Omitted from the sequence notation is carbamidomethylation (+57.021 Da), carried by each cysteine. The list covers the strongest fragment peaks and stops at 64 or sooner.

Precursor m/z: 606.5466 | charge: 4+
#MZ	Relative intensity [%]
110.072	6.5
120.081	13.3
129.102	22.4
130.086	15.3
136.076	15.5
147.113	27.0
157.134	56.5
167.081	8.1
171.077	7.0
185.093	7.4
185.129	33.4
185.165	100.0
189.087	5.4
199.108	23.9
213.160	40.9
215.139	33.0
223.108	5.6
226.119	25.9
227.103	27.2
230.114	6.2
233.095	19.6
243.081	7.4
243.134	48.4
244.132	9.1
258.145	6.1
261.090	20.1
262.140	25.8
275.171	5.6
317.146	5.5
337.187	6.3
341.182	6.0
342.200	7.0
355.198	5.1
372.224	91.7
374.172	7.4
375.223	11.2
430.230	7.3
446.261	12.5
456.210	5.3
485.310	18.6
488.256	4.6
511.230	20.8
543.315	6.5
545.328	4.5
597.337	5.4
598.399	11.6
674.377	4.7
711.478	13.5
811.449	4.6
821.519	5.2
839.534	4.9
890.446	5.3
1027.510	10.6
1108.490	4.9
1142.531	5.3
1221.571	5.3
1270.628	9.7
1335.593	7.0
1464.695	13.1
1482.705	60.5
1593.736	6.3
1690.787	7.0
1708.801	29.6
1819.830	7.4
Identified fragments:
  147.113 y1
  262.140 y2
  375.223 y3
  446.261 y4
  545.328 y5
  674.377 y6
  890.446 y8
  1027.510 y9
  1142.531 y10
  1270.628 y11
  1482.705 y13
  1708.801 y15
  213.160 b2
  129.102 y1-H2O
  130.086 y1-NH3
  244.132 y2-H2O
  1464.695 y13-H2O
  1593.736 y14-H2O
  1690.787 y15-H2O
  1819.830 y16-H2O
  185.165 a2
  341.182 internal PDK
  342.200 internal VIE
  374.172 internal IEM
  456.210 internal PDKD
  110.072 imm(H)
Peptide call: IVIEMEPEPDKDHTDEVALDK, secure
Modifications: none | Chemical formula: C104H167N25O39S | Theoretical neutral mass: 2422.1574 Da | Bonds covered: 13 of 20 | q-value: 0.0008 | Protein match: Mucin-17-like (LOC118274404, A0A9R0F5Q2) | Protein positions: 88-108 | Measured neutral mass: 2422.157 Da

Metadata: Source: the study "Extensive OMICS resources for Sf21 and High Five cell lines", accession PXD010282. The study covers Spodoptera frugiperda and Trichoplusia ni. Conditions of this sample: strain: Sf21; material: cells; extract: tryptic peptides, high pH reversed-phase prefractionated; method: MaxQuant Andromeda peak list, HCD FTMS. The protein sample was treated with trypsin for digestion. Fragment m/z values are singly charged equivalents where a charge could be assigned, and as recorded otherwise.